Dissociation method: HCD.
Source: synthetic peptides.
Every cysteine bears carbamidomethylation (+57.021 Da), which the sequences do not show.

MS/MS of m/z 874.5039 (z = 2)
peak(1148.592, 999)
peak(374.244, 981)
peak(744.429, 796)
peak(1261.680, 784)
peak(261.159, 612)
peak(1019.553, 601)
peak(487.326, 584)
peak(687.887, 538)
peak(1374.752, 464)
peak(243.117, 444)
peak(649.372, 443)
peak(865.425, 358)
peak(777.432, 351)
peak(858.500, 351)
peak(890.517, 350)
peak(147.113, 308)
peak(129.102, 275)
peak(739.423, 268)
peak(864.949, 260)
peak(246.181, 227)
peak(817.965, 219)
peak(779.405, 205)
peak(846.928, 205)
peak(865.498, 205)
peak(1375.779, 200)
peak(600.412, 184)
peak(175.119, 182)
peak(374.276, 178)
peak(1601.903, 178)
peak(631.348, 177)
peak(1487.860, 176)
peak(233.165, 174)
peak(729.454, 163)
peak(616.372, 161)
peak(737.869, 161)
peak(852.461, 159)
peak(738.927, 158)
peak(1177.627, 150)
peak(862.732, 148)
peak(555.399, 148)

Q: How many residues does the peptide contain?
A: 15 residues long.

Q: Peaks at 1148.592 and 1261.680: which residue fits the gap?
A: The peaks are 113.088 apart, matching leucine or isoleucine (L/I) with residue mass 113.084.

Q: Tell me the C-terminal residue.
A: Residue: lysine (K).

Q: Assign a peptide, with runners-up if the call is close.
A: {"IFILLEELQGSMKVK": "secure"}

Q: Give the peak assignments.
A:
129.102,y1-H2O
147.113,y1
233.165,a2
246.181,y2
261.159,b2
374.244,b3
374.276,y3
487.326,b4
600.412,b5
631.348,y11^2
649.372,y6
687.887,y12^2
729.454,b6
744.429,y13^2
777.432,y7
817.965,y14^2
858.500,b7
865.498,parent-H2O^2
890.517,y8
1019.553,y9
1148.592,y10
1261.680,y11
1374.752,b12
1487.860,y13
1601.903,b14

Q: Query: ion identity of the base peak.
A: The ion y10 gives the peak at m/z 1148.592; it corresponds to the last 10 residues (EELQGSMKVK), charge 1+.

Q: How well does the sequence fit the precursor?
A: Theoretical m/z = 874.5050, thus error = -1.2 ppm.